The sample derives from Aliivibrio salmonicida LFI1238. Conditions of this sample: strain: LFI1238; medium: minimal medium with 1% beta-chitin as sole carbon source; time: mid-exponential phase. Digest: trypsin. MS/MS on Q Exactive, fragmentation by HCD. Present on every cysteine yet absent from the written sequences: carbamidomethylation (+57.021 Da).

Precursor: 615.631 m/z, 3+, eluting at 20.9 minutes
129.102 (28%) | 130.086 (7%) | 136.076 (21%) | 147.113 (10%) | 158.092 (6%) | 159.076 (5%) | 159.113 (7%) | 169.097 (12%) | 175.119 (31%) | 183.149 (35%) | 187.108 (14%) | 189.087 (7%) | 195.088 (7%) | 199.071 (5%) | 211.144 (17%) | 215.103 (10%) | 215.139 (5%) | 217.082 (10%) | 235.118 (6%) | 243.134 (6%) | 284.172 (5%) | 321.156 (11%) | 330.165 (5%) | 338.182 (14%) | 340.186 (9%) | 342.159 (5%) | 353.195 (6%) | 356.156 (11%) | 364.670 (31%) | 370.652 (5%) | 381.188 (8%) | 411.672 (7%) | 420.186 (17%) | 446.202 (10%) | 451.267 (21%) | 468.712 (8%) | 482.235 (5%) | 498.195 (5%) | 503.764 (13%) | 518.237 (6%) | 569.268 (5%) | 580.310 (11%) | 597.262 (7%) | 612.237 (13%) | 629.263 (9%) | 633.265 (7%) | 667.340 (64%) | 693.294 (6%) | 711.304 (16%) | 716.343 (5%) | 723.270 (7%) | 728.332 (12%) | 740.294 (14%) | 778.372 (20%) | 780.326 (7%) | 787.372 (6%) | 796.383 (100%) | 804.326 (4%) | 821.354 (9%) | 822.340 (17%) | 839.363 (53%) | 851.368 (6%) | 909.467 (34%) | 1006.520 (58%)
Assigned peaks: 796.38 is y6, 667.34 is y5, 1006.52 is y8, 839.36 is b8, 183.15 is internal PL-CO, 909.47 is y7, 175.12 is y1, 136.08 is immonium Y, 451.27 is y3, 778.37 is y6-H2O, 211.14 is internal PL, 822.34 is b8-NH3, 420.19 is b8++, 711.30 is b7, 187.11 is b2, 338.18 is y2, 503.76 is y8++, 169.10 is b2-H2O, 580.31 is y4, 356.16 is b7++, 321.16 is y2-NH3, 217.08 is internal TD, 340.19 is internal PLE, 821.35 is b8-H2O, 468.71 is b9++, 381.19 is b4, 195.09 is internal GH, 411.67 is b8-NH3++, 159.11 is a2, 189.09 is internal TD-CO, 597.26 is b6, 693.29 is b7-H2O, 243.13 is internal LE, 158.09 is y1-NH3, 353.20 is a4, 199.07 is internal TD-H2O, 330.17 is internal LES, 482.24 is b5, 569.27 is a6, 215.14 is internal LE-CO
Top hit: VSGHTDNQPLESELYR
Reliability: 0.99
Chemical formula: C78H121N23O29 | Matched intensity: 76% | Bond coverage: 13 of 15 | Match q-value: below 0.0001 | Protein's organism: Aliivibrio salmonicida | Neutral mass: 1843.871 Da | Order not shown by the fragments: V1-S2, G3-H4